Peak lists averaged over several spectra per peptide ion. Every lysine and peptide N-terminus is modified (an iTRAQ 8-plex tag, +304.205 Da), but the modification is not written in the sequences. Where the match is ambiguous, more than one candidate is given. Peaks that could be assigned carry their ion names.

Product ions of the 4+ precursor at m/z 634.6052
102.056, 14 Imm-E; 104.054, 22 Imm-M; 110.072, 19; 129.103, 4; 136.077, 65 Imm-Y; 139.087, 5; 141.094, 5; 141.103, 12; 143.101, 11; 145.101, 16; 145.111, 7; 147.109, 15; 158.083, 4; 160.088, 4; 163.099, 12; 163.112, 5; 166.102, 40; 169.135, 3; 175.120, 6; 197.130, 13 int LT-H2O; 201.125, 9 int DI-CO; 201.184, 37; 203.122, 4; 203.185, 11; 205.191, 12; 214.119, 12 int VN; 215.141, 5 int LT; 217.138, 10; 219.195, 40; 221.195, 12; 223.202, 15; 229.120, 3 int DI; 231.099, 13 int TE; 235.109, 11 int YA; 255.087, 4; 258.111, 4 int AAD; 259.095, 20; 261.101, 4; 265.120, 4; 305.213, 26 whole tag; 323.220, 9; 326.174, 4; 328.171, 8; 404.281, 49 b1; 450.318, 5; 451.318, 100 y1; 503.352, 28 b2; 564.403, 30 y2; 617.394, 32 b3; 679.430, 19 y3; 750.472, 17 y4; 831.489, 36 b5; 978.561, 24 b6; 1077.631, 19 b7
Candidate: VVNVDFVMLTEYAADIK
Match confidence: confident, 99%
Other possibilities: none in contention
Chemical formula: C102[13C]14H187N25[15N]2O33S
Matched intensity: 60%
Protein: 2,3-bisphosphoglycerate-independent phosphoglycerate mutase (gpmI, P37689)
Organism: Escherichia coli
Residues whose order the peaks leave open: V4-D5, M8-A13

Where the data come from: Sample origin: Escherichia coli. Fragment ions were generated by HCD.